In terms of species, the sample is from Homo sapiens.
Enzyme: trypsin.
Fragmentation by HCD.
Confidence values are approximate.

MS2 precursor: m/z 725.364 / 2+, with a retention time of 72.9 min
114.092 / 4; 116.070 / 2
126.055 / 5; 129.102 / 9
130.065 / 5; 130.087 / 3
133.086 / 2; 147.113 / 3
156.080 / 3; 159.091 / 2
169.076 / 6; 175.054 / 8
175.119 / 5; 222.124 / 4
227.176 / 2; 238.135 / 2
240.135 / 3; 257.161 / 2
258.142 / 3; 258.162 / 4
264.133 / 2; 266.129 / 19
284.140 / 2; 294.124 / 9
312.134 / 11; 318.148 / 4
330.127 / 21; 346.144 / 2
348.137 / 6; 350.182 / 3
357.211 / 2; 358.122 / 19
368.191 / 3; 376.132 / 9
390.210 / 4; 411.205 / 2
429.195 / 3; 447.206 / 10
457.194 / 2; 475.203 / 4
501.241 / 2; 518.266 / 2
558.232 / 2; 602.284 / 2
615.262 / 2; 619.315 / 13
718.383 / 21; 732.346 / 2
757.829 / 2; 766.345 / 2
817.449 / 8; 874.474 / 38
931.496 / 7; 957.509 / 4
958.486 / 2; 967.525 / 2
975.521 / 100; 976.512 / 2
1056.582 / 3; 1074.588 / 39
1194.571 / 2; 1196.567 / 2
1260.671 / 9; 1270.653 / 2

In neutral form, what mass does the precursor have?
Result 1448.713 Da; calc: (m/z − 1.00728) × 2.

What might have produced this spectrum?
1. [Acetyl]-M[Oxidation]WVTGVVTQGASR	0.99

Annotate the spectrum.
159.09  immonium W
175.12  y1
312.13  b2-CH4SO
348.14  a2
357.21  internal VTGV
358.12  b2-H2O
376.13  b2
390.21  y4
411.21  b3-CH4SO
447.21  a3
457.19  b3-H2O
475.20  b3
501.24  y5-NH3
518.27  y5
602.28  y6-NH3
615.26  b5-H2O
619.32  y6
718.38  y7
817.45  y8
874.47  y9
957.51  y10-H2O
958.49  y10-NH3
975.52  y10
1056.58  y11-H2O
1074.59  y11
1260.67  y12

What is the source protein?
Lactadherin (MFGE8, Q08431), residues 136 to 148.